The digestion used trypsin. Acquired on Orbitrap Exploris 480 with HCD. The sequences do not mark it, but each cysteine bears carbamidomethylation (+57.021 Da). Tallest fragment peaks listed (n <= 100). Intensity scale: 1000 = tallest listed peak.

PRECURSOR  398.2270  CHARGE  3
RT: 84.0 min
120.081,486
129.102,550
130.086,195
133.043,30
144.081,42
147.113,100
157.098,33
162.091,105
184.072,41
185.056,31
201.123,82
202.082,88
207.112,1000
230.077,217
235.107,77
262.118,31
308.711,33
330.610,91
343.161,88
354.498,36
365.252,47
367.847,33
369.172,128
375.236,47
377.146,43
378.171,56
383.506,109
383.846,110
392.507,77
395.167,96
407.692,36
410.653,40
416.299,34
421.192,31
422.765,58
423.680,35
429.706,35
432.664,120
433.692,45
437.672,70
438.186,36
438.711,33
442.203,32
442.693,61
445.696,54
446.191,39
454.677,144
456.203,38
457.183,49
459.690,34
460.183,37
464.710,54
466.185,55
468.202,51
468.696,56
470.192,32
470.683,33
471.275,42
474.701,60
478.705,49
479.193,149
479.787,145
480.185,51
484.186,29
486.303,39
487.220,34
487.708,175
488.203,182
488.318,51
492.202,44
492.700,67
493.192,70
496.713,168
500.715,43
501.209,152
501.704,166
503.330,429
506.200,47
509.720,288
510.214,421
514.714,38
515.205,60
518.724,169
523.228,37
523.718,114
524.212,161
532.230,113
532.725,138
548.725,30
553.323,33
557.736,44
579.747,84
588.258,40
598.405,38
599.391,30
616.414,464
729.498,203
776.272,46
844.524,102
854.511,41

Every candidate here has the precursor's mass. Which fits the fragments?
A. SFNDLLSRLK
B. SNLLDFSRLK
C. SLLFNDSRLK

Candidate A: SFNDLLSRLK. Number of matched b and y ions: 12 for A, 5 for B and 5 for C.

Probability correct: 99%
Peak assignments:
  207.112 a2
  129.102 y1-H2O
  120.081 immonium F
  616.414 y5
  503.330 y4
  729.498 y6
  130.086 y1-NH3
  479.787 y8++
  844.524 y7
  147.113 y1
  343.161 NDL internal
  235.107 b2
  422.765 y7++
  365.252 y6++
  377.146 FND internal
  471.275 y8-NH3++
  486.303 y4-NH3
  598.405 y5-H2O
  416.299 y3
  308.711 y5++
  553.323 y9++
  599.391 y5-NH3